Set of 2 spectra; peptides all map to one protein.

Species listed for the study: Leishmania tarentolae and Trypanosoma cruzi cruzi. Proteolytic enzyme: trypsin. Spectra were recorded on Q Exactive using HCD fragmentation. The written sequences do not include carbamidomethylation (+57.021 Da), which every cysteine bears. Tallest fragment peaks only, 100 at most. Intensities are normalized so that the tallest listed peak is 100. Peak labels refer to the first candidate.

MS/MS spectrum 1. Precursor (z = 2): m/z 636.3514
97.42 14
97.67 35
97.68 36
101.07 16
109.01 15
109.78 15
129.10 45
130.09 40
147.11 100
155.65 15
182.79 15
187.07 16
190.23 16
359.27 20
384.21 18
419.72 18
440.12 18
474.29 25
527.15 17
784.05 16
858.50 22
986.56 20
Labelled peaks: 147.11 y1 +K; 359.27 y3 +VI; 474.29 y4 +D; 858.50 y7 +QQK; 986.56 y8 +Q; 187.07 b2 +AD; 129.10 y1-H2O; 130.09 y1-NH3; 101.07 Q immonium
Leading candidate: ADVQQQKDVIK 99%

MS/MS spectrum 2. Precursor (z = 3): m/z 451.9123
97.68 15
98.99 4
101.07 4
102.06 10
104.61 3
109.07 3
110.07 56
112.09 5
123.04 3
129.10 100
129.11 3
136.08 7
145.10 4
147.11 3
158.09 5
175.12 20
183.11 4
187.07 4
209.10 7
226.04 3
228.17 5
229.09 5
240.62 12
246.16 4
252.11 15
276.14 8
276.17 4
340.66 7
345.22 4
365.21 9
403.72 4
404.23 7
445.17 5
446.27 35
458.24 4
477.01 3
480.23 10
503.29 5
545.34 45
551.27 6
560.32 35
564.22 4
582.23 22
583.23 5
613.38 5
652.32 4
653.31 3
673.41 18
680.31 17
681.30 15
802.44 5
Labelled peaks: 175.12 y1 +R; 246.16 y2 +A; 345.22 y3 +V; 446.27 y4 +T; 545.34 y5 +V; 252.11 b2 +HN; 582.23 b5 +NTD; 681.30 b6 +V; 158.09 y1-NH3; 564.22 b5-H2O; 653.31 a6; 445.17 internal NNTD; 110.07 H immonium; 112.09 R-NH3 immonium; 129.11 R immonium
Leading candidate: HNNTDVKVTVAR 99%
Probable second peptide in the scan: RAHDAELGVQTR [z=3] - 276.17 y2; 365.21 b3; 404.23 y3; 480.23 b4; 503.29 y4; 551.27 b5; 560.32 y5; 680.31 b6; 802.44 y7

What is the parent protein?
DUF4139 domain-containing protein (LtaPh_3010400, A0A640KT96, Leishmania tarentolae).

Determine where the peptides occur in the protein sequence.
ADVQQQKDVIK (88-98), HNNTDVKVTVAR (372-383).

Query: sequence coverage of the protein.
Of 578 residues, they cover 23 (4%).